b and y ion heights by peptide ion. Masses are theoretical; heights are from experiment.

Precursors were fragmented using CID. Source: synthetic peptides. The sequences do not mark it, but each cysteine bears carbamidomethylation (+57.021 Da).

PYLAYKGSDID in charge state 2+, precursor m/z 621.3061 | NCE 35
247.129 5 y2
261.123 43 b2
374.207 36 b3
434.706 1 y8²⁺
440.732 3 b8²⁺
445.245 23 b4
449.188 2 y4
491.248 6 y9²⁺
498.245 41 b9²⁺
506.209 11 y5
554.787 72 b10²⁺
572.780 10 y10²⁺
608.308 22 b5
634.304 13 y6
736.403 16 b6
793.424 2 b7
797.368 46 y7
868.405 73 y8
880.456 6 b8
981.489 100 y9
995.483 27 b9
1108.567 8 b10
1144.552 10 y10

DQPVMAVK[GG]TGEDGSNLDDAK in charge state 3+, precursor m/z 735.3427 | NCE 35
244.093 9 b2
440.214 2 b4
448.204 1 y4
560.741 2 y11²⁺
571.254 3 b5
611.265 4 y12²⁺
635.808 2 b11²⁺
642.292 4 b6
675.331 2 y6
693.322 2 b12²⁺
721.833 1 b13²⁺
762.363 1 y7
781.868 5 y14²⁺
817.387 9 y15²⁺
819.384 4 y8
882.907 15 y16²⁺
932.441 3 y17²⁺
934.411 3 y9
980.968 100 y18²⁺
983.498 2 b8
1029.458 1 b19²⁺
1120.475 1 y11

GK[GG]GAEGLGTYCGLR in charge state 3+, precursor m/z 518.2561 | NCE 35
175.119 9 y1
214.616 1 b4²⁺
253.131 10 y4²⁺
288.203 6 y2
300.167 36 b2
307.648 2 b6²⁺
334.663 32 y5²⁺
345.224 42 y3
357.188 8 b3
364.190 38 b7²⁺
385.187 30 y6²⁺
392.701 20 b8²⁺
413.697 52 y7²⁺
428.225 25 b4
443.225 49 b9²⁺
470.239 8 y8²⁺
498.750 20 y9²⁺
505.255 100 y4
524.757 4 b10²⁺
557.268 27 b5
563.271 2 y10²⁺
598.790 3 y11²⁺
604.772 23 b11²⁺
614.289 28 b6
627.301 7 y12²⁺
633.283 5 b12²⁺
668.318 69 y5
689.825 12 b13²⁺
727.373 76 b7
769.366 19 y6
784.395 18 b8
826.388 37 y7
885.442 8 b9
1048.506 2 b10

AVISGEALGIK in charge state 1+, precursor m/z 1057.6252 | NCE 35
317.218 4 y3
371.229 4 b4
428.250 4 b5
430.302 29 y4
501.340 41 y5
557.293 11 b6
628.330 64 b7
630.382 6 y6
687.404 23 y7
741.414 31 b8
774.436 47 y8
798.436 100 b9
887.520 33 y9
911.520 34 b10
986.588 2 y10

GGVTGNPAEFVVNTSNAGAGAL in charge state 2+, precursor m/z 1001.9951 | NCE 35
331.198 2 y4
372.188 1 b5
388.219 7 y5
459.256 5 y6
486.231 7 b6
573.299 6 y7
654.321 6 b8
660.331 10 y8
761.379 14 y9
783.363 30 b9
875.422 65 y10
930.432 32 b10
974.490 100 y11
1029.500 59 b11
1073.559 22 y12
1128.568 79 b12
1220.627 27 y13
1242.611 20 b13
1343.659 13 b14
1349.670 6 y14
1430.691 8 b15
1517.759 12 y16
1544.734 8 b16
1615.771 14 b17
1672.792 4 b18
1688.824 3 y18
1743.830 4 b19